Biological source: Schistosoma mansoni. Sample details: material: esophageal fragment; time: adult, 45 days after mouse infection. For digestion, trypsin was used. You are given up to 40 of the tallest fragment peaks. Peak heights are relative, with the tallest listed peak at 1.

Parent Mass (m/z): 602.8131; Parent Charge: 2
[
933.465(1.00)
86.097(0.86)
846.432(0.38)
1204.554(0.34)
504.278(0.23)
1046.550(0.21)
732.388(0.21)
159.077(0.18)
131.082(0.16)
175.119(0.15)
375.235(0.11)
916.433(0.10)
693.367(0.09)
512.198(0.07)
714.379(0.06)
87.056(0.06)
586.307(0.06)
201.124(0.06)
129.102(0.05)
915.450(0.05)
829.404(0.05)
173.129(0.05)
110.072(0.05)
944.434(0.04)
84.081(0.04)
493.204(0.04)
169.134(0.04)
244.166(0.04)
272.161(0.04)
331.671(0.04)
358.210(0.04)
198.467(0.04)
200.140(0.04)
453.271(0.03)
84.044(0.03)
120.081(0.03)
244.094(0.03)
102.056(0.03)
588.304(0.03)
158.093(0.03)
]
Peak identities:
ion	m/z
y1 +R	175.119
y3 +SL	375.235
y4 +E	504.278
y6 +EV	732.388
y7 +N	846.432
y8 +S	933.465
y9 +L	1046.550
b2 +SA	159.077
b3 +L	272.161
y1-NH3	158.093
y3-NH3	358.210
y6-H2O	714.379
y7-NH3	829.404
y8-H2O	915.450
y8-NH3	916.433
a2	131.082
a3	244.166
internal LS-CO	173.129
internal LS	201.124
internal NE	244.094
E-H2O immonium	84.044
L/I immonium	86.097
N immonium	87.056
E immonium	102.056
Putative peptide: SALSNEVESLR
Conf.: very strong, 99%
Competing matches: nothing close
PTMs: none
Formula: C49H85N15O20
Species: Schistosoma mansoni
Residues whose order the peaks leave open: S1-A2, E6-V7, S9-L10